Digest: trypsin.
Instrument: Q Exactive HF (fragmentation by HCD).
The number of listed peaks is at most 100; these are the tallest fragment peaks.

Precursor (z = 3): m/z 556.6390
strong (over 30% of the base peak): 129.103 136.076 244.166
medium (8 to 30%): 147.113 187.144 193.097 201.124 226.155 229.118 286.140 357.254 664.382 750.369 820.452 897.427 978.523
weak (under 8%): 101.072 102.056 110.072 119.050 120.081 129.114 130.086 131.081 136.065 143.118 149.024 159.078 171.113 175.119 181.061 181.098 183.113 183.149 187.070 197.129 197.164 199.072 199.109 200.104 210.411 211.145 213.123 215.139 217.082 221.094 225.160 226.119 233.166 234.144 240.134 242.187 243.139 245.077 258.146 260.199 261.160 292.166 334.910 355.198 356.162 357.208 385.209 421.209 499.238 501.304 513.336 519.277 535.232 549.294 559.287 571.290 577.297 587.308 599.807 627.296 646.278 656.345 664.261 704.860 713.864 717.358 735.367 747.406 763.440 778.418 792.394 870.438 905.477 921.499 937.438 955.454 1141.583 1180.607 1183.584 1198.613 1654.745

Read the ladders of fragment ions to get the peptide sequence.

The uncharged mass of the precursor at m/z 556.6390 (3+) is 1666.895 Da.

The y series goes from the C-terminus, and its starting value is water plus a proton (19.018):
y1 147.113: +128.095 = K
y2 244.166: +97.053 = P
y4 501.304: +257.138 = maybe E + K, or R + T; order not shown
y6 763.440: +262.136 = maybe V + Y; order not shown
y7 820.452: +57.012 = G
y8 921.499: +101.047 = T
y9 978.523: +57.024 = G
y10 1141.583: +163.060 = Y
y11 1198.613: +57.030 = G
From: last y ion; to: whole peptide (MH+); difference: 469.29 = a gap that this step does not resolve

b series from the N-terminal end, starting value H+ (1.007):
b2 242.187: +241.180 = maybe K + L/I; order not shown
b3 357.208: +115.021 = D
b 747.406: +390.198 = a gap that this step does not resolve
b 905.477: +158.071 = maybe A + S, or G + T; order not shown

Joining the ladders at b 357.208 and y 1198.613: 113.09 = L/I

From these steps alone: {241.180}DLGYGTG{262.136}{257.138}PK. L = Leu or Ile.

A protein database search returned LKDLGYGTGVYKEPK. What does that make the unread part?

241.180 Da is LK, whose residues add up to 241.179.
262.136 Da is VY, whose residues add up to 262.132.
257.138 Da is KE, whose residues add up to 257.138.
The whole peptide comes to 1666.893 Da, against 1666.895 measured.

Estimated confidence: high
Fragment ions:
imm(E): 102.056
y1-H2O: 129.103
y1-NH3: 130.086
imm(Y): 136.076
y1: 147.113
b2-NH3: 225.160
y2-H2O: 226.155
TGV-H2O internal: 240.134
b2: 242.187
y2: 244.166
TGV internal: 258.146
DLG internal: 286.140
y3-H2O: 355.198
b3: 357.208
YKE internal: 421.209
y4: 501.304
y10^2+: 571.290
y11^2+: 599.807
y12^2+: 656.345
y13-H2O^2+: 704.860
y13^2+: 713.864
b7: 747.406
y6: 763.440
y7: 820.452
b9: 905.477
y8: 921.499
y9: 978.523
y10: 1141.583
y11-H2O: 1180.607
y11: 1198.613